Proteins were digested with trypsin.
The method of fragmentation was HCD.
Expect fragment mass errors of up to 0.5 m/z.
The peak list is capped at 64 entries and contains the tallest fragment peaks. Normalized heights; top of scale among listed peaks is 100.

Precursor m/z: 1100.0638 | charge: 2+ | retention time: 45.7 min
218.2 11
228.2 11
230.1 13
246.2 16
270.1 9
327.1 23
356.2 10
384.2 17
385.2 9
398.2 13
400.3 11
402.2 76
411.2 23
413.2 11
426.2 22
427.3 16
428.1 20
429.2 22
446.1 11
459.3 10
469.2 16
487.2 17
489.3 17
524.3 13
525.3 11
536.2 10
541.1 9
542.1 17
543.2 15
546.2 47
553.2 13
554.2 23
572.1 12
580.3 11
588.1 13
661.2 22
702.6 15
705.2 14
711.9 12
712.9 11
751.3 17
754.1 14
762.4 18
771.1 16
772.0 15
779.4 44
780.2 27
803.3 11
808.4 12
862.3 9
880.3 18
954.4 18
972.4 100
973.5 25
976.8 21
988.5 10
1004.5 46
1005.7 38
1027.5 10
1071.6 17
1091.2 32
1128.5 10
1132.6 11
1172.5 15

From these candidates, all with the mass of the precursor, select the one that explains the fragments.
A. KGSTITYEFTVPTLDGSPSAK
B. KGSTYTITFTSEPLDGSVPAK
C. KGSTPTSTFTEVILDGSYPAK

Answer: A, KGSTITYEFTVPTLDGSPSAK.

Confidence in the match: 0.99
Fragment matches: y2+ (218.2) | y4+ (402.2) | y5+ (489.3) | y6+ (546.2) | y7+ (661.2) | y10+ (972.4) | y11+ (1071.6) | y12+ (1172.5) | b5+ (487.2) | b6+ (588.1) | b7+ (751.3) | b8+ (880.3) | b9+ (1027.5) | b10+ (1128.5) | b5-H2O+ (469.2) | b8-H2O+ (862.3) | a5+ (459.3) | p-H2O++ (1091.2) | y10+ isotope (973.5)